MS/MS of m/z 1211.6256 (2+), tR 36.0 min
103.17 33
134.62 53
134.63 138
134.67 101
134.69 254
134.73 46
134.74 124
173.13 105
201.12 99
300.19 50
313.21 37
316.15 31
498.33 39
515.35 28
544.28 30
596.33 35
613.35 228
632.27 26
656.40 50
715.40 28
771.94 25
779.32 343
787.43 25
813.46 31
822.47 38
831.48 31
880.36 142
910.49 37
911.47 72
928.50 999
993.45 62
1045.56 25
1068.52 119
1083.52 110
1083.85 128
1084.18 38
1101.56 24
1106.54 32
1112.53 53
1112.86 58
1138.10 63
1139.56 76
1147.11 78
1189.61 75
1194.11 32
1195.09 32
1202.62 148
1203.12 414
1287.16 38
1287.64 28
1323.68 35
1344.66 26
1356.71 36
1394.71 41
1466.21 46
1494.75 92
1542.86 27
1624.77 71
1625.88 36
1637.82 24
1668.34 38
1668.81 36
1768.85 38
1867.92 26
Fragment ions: {"928.50": "b8", "1203.12": "precursor-NH3++", "779.32": "y7", "613.35": "b5", "1202.62": "precursor-H2O++", "880.36": "y8", "173.13": "internal IS-CO", "201.12": "internal IS", "1494.75": "y13", "911.47": "b8-NH3", "1138.10": "b20++", "993.45": "y9", "498.33": "b4", "822.47": "b14++", "313.21": "b2", "910.49": "b8-H2O", "596.33": "b5-NH3", "1106.54": "y10", "813.46": "b7", "715.40": "b12++", "1542.86": "b13", "632.27": "internal PDFSGQ", "1045.56": "b18++", "771.94": "b13++"}
Top candidate: RRGKDISDQFLILTPDFSGQE
Estimated confidence: high
Modified residues: none; Molecular formula: C106H168N30O35; Mass error: +3.2 ppm; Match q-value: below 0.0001; Protein match: Prepilin-type N-terminal cleavage/methylation domain-containing protein (Amuc_0394, B2UNC1); Residues: 232-252; Order taken from the database: G3-K4, I6-S7, Q9-L11, P15-S18, G19-Q20
Apparently also in the isolation window: TDVLKVMNEAIAAPAQMSPNAPR (2+, m/z 1212.62): b3 316.15, b6 656.40, b7 787.43, y10 1068.52, b10 1101.56, y11 1139.56, y13 1323.68, y17 1768.85, y18 1867.92

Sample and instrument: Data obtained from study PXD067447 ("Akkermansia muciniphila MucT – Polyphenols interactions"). Sample species: Akkermansia muciniphila ATCC BAA-835. Experimental condition: strain: MucT (ATCC BAA-835); material: cells; medium: basal medium; treatment: vehicle control; time: 12 h. Enzyme used for proteolysis: trypsin. Acquisition details: instrument Orbitrap Exploris 480, fragmentation HCD.